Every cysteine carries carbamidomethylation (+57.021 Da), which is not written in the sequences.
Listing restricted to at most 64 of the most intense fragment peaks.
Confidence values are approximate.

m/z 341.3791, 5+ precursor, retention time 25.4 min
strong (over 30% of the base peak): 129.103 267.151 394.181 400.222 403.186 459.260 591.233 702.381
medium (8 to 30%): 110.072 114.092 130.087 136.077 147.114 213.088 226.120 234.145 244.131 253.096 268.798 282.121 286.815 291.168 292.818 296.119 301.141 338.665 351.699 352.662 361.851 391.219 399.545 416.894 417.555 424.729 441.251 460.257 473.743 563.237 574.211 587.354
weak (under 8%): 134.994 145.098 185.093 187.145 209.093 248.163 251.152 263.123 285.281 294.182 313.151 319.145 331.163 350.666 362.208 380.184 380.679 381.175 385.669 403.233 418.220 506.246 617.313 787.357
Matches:
1. SNHDHLTVPDKPAGSK 99%
Mods: none
Elemental formula: C72H115N23O25
Monoisotopic mass: 1701.8434 Da
Error: +9.2 ppm
Matched intensity: 69%
Bond coverage: 11 of 15
Precursor neutral mass: 1701.859 Da
What each peak is: 147.114: y1+, 234.145: y2+, 291.168: y3+, 362.208: y4+, 459.260: y5+, 587.354: y6+, 294.182: y6++, 702.381: y7+, 351.699: y7++, 400.222: y8++, 267.151: y8+++, 591.233: b5+, 296.119: b5++, 352.662: b6++, 403.186: b7++, 129.103: y1-H2O+, 130.087: y1-NH3+, 441.251: y5-H2O+, 391.219: y8-H2O++, 574.211: b5-NH3+, 787.357: b7-H2O+, 394.181: b7-H2O++, 563.237: a5+, 185.093: int. PD-CO, 213.088: int. PD, 226.120: int. PAG, 244.131: int. DK, 251.152: int. HL, 253.096: int. HD, 313.151: int. PAGS, 110.072: imm. H

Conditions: Sample species: Homo sapiens. Peptides were fragmented with HCD.